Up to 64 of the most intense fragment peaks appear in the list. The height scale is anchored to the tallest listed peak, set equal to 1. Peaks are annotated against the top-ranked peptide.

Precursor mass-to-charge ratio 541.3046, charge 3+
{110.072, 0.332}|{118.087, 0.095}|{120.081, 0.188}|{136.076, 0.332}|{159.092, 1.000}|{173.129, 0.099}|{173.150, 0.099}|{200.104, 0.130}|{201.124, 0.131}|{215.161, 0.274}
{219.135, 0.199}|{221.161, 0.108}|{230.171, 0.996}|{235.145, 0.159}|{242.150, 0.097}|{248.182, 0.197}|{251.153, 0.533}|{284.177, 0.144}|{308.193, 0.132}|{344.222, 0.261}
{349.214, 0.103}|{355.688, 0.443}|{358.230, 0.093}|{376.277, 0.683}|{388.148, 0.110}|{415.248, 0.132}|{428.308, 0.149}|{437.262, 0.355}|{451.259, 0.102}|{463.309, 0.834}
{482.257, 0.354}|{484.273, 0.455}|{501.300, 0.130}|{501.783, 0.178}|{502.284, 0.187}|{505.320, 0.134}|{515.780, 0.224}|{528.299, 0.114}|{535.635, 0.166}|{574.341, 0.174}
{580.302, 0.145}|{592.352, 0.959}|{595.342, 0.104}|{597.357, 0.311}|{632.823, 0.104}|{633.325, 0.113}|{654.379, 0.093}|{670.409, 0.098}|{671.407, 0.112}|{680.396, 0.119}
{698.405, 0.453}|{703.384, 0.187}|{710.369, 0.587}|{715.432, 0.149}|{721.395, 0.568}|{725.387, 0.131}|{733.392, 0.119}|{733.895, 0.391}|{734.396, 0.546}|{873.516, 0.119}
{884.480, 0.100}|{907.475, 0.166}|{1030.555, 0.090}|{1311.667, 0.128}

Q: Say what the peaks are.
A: 376.277 is y1 | 463.309 is y2 | 592.352 is y3 | 721.395 is y4 | 907.475 is y5 | 501.300 is b2 | 251.153 is b2^2 | 715.432 is b4 | 451.259 is b5^2 | 1030.555 is b6 | 515.780 is b6^2 | 580.302 is b7^2 | 574.341 is y3-18 | 703.384 is y4-18 | 484.273 is b2-17 | 242.150 is b2-18^2 | 597.357 is b3-17 | 698.405 is b4-17 | 349.214 is b4-18^2 | 884.480 is b5-17 | 159.092 is imm. W | 230.171 is intact tag

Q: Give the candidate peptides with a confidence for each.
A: (tmt)-RN(deam)LTWEESK(tmt) (confidence 99%)

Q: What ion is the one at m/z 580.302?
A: The identity of the m/z 580.302 peak is b7^2: the first 7 residues (RNLTWEE), charge 2+.

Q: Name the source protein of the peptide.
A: C-type lectin domain family 1 member B (Clec1b, Q9JL99), residues 119 to 127.

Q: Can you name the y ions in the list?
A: y1, y2, y3, y4 and y5.

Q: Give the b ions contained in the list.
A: b2, b4, b5, b6 and b7.